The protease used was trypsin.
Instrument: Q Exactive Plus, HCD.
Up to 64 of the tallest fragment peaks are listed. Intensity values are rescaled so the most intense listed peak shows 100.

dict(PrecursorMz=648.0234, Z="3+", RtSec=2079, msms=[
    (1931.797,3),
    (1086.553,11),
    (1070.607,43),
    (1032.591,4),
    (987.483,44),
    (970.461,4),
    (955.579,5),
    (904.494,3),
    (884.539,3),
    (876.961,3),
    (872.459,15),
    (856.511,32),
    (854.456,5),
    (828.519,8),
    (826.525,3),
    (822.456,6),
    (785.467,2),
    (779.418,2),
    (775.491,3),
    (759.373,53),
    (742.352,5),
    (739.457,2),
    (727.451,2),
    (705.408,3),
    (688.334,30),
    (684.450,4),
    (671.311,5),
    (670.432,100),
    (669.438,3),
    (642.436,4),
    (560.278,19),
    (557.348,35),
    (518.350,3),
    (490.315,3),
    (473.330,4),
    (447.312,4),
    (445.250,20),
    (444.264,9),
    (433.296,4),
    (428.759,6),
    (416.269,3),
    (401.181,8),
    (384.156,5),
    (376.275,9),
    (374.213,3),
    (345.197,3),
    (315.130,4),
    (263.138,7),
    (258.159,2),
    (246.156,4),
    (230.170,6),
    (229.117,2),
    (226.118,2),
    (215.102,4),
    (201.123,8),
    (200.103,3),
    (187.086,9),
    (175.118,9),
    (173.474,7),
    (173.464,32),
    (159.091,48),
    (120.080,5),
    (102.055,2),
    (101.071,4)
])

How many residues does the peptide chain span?
It has 15 residues.

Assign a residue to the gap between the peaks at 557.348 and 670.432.
The gap comes to 113.084. The residue that fits is leucine or isoleucine (L/I), residue mass 113.084.

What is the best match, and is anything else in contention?
[TMT6plex]-DVLLWVDIAQDAQAR
Confidence in the match: confident

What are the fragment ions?
imm. Q (101.07), imm. W (159.09), y1 (175.12), internal-AQ (200.10), internal-DI-CO (201.12), internal-VD (215.10), internal-DI (229.12), intact tag (230.17), y2 (246.16), internal-AQD (315.13), b1 (345.20), y3 (374.21), internal-WVD (401.18), a2 (416.27), b2 (444.26), y4 (445.25), b3 (557.35), y5 (560.28), a4 (642.44), b4 (670.43), y6-NH3 (671.31), y6 (688.33), y7-NH3 (742.35), y7 (759.37), a5 (828.52), b5 (856.51), y8 (872.46), b6 (955.58), y9-NH3 (970.46), y9 (987.48), b7 (1070.61), y10 (1086.55)

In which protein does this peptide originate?
Chitin synthase-like protein (CTHT_0049020, G0SB61, Chaetomium thermophilum), residues 132 to 146.

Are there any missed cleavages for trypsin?
Missed cleavages: none.

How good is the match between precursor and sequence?
Error in ppm: -2.0 (calculated m/z 648.0247).

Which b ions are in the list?
b1, b2, b3, b4, b5, b6 and b7.